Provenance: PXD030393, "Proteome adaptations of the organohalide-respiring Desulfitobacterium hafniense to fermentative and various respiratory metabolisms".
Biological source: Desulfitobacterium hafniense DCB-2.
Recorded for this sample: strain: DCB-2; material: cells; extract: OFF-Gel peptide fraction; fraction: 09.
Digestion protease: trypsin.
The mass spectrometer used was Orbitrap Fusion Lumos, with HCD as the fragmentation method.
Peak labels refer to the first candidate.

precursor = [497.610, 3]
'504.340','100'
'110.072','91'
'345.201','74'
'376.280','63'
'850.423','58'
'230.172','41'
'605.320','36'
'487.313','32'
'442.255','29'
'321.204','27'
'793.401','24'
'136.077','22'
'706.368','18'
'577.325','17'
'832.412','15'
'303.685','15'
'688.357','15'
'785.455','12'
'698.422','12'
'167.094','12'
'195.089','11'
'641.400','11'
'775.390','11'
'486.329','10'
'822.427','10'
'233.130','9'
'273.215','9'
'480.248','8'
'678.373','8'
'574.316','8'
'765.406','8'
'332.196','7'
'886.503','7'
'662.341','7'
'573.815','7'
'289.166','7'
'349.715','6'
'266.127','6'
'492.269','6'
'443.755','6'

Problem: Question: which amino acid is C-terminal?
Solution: K, that is, lysine.

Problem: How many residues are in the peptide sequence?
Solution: The peptide is 9 residues long.

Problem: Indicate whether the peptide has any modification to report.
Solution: Yes, the peptide is modified: a TMT 6/10/11-plex tag on the N-terminus and a TMT 6/10/11-plex tag on K9.

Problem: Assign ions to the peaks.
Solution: 110.072 -> H immonium | 136.077 -> Y immonium | 167.094 -> GH-CO internal | 195.089 -> GH internal | 230.172 -> cleaved tag | 266.127 -> HQ internal | 321.204 -> y3++ | 345.201 -> b1 | 349.715 -> y4++ | 376.280 -> y1 | 442.255 -> b2 | 443.755 -> y6++ | 486.329 -> y2-H2O | 487.313 -> y2-NH3 | 504.340 -> y2 | 573.815 -> y8++ | 574.316 -> y8++ isotope | 577.325 -> a3 | 605.320 -> b3 | 641.400 -> y3 | 678.373 -> a4 | 688.357 -> b4-H2O | 698.422 -> y4 | 706.368 -> b4 | 765.406 -> a5 | 775.390 -> b5-H2O | 785.455 -> y5 | 793.401 -> b5 | 822.427 -> a6 | 832.412 -> b6-H2O | 850.423 -> b6 | 886.503 -> y6

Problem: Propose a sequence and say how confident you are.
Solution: [TMT6plex]-DPYTSGHQK[TMT6plex]
Chance of being right: 0.99

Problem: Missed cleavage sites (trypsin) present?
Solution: Missed cleavages: none.